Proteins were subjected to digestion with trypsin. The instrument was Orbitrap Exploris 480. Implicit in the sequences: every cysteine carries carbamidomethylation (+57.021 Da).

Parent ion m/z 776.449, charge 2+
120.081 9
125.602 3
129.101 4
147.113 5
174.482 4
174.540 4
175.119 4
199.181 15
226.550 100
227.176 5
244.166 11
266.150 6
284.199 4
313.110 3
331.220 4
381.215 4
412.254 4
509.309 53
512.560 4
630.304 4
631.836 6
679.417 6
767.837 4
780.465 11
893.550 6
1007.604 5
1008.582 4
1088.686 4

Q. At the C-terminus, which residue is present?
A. That is lysine (K).

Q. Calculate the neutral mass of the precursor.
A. 1550.883 Da = 2 × (m/z − 1.00728).

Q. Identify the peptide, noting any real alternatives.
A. LLGNFNLTGIPPAPK
Confidence: 0.99

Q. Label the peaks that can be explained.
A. 147.113: y1, 244.166: y2, 412.254: y4, 509.309: y5, 679.417: y7, 780.465: y8, 893.550: y9, 1007.604: y10, 227.176: b2, 284.199: b3, 129.101: y1-H2O, 381.215: b4-NH3, 199.181: a2, 266.150: int. PPA, 120.081: F immonium

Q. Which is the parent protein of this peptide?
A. Iron-sulfur cluster biogenesis chaperone, mitochondrial (DAEQUDRAFT_661111, A0A165TVJ5, Daedalea quercina), residues 485 to 499 (other genes whose proteins hold it: 1).

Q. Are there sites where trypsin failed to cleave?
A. There are none.

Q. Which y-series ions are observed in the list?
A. y1, y2, y4, y5, y7, y8, y9 and y10.

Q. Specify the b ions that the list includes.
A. b2 and b3.